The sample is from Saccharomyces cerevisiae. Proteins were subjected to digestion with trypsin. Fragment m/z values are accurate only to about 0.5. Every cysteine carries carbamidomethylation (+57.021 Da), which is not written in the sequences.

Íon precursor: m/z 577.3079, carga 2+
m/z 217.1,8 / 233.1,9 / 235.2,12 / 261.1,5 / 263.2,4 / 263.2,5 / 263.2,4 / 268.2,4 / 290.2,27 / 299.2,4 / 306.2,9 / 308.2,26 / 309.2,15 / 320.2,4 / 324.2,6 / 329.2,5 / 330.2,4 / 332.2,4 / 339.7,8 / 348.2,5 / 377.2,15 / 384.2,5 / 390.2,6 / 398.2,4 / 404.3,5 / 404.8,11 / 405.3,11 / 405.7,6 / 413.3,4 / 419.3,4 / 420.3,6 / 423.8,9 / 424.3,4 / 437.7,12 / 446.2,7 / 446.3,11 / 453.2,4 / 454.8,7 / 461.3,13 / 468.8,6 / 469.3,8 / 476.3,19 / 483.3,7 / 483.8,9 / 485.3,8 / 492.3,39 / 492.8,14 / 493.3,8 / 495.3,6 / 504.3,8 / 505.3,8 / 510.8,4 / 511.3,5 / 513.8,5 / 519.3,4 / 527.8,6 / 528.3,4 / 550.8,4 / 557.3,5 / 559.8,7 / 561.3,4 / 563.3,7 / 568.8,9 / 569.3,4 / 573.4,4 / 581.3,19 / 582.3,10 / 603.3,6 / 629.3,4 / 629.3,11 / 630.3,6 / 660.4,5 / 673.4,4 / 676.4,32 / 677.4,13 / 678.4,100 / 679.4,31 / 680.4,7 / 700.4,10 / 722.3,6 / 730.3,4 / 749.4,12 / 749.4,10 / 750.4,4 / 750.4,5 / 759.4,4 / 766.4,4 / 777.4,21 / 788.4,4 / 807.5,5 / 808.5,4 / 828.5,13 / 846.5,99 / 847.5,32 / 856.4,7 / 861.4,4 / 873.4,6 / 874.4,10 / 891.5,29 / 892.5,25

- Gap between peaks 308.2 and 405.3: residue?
  A residue mass of 97.1, that of proline (P), matches the observed gap of 97.1.

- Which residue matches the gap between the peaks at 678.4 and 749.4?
  With a residue mass of 71.0, alanine (A) matches the gap of 71.0.

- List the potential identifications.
  GLHPAPPHEAK (confidence 99%)

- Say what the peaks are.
  290.2 b3-H2O; 308.2 b3; 329.2 y3-H2O; 339.7 y6(2+); 377.2 a4; 405.3 b4; 423.8 y8(2+); 476.3 b5; 492.3 y9(2+); 563.3 y5-H2O; 573.4 b6; 581.3 y5; 660.4 y6-H2O; 678.4 y6; 679.4 y6 M+1; 749.4 y7; 807.5 b8; 828.5 y8-H2O; 846.5 y8; 847.5 y8 M+1

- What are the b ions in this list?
  b3, b4, b5, b6 and b8.